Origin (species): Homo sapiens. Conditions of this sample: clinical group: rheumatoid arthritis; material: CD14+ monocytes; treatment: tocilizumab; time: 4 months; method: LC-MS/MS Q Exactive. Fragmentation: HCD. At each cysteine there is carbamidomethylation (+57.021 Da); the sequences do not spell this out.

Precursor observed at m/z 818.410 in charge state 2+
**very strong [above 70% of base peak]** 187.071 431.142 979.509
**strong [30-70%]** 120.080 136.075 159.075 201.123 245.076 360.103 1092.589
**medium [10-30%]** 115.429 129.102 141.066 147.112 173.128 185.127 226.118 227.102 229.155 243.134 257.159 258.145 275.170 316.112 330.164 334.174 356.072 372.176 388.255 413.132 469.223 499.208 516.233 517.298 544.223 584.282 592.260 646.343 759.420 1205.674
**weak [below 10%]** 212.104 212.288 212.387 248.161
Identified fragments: {"y(8)": 979.509, "b(2)": 187.071, "b(4)": 431.142, "y(9)": 1092.589, "internal DED": 360.103, "internal DE": 245.076, "imm(Y)": 136.075, "a(2)": 159.075, "y(4)": 517.298, "y(6)": 759.420, "b(3)": 316.112, "b(5)": 544.223, "y(2)-NH3": 258.145, "internal LEE": 372.176, "y(3)": 388.255, "y(1)-H2O": 129.102, "b(4)-H2O": 413.132, "y(5)": 646.343, "y(10)": 1205.674, "y(2)": 275.170, "y(1)": 147.112, "internal LGY": 334.174, "internal LE": 243.134, "y(2)-H2O": 257.159}
Suggested sequence: ADEDILGYLEELQK - 0.99
Mods: none | Molecular formula: C72H114N16O27 | Theoretical neutral mass: 1634.8039 Da | Intensity explained: 71% | Protein: Protein phosphatase 1 regulatory subunit 12A (PPP1R12A, O14974) | Protein positions: 272-285 | Neutral mass: 1634.805 Da | Residues the ladder does not order: A1-D2, G7-Y8